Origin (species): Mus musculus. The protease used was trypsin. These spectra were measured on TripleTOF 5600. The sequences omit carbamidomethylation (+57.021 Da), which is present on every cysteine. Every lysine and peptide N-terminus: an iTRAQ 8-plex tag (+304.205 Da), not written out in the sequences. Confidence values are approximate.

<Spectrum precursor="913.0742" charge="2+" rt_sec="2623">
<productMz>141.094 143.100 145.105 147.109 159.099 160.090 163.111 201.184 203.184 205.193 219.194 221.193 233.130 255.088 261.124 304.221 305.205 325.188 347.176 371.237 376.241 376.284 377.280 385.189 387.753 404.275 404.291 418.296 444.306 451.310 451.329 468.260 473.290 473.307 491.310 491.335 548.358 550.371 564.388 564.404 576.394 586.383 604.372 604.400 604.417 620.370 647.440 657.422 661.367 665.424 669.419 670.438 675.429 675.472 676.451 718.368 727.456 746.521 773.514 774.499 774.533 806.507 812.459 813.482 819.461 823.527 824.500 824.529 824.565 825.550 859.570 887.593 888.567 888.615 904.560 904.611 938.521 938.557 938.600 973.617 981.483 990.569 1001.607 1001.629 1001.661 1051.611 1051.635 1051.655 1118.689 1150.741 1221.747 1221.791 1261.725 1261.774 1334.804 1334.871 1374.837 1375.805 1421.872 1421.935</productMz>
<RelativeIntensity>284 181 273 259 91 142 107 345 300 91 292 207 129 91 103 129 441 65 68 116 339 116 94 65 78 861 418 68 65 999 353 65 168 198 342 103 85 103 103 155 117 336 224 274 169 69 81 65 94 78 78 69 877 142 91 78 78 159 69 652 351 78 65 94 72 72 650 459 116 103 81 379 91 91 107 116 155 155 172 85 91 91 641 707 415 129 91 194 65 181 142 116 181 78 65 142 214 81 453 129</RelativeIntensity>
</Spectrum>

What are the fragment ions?
261.124 -> int. PY | 325.188 -> int. LNP | 376.284 -> a(1) | 404.275 -> b(1) | 451.310 -> y(1) | 473.307 -> b(2)-H2O | 491.310 -> b(2) | 564.404 -> y(2) | 576.394 -> a(3) | 586.383 -> b(3)-H2O | 604.400 -> b(3) | 647.440 -> a(4) | 657.422 -> b(4)-H2O | 675.429 -> b(4) | 727.456 -> y(3) | 774.499 -> b(5) | 806.507 -> y(4)-H2O | 824.529 -> y(4) | 887.593 -> b(6) | 904.560 -> precursor-NH3 2+ | 938.557 -> y(5) | 1001.629 -> b(7) | 1051.655 -> y(6) | 1221.747 -> y(8) | 1261.725 -> b(9) | 1374.837 -> b(10) | 1421.872 -> y(10)

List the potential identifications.
VSLAVLNPYIK
Confidence: high

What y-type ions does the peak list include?
y1, y2, y3, y4, y5, y6, y8 and y10.

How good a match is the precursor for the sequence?
Against the calculated m/z of 913.0740, the error is +0.2 ppm.

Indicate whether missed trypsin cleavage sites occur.
Zero.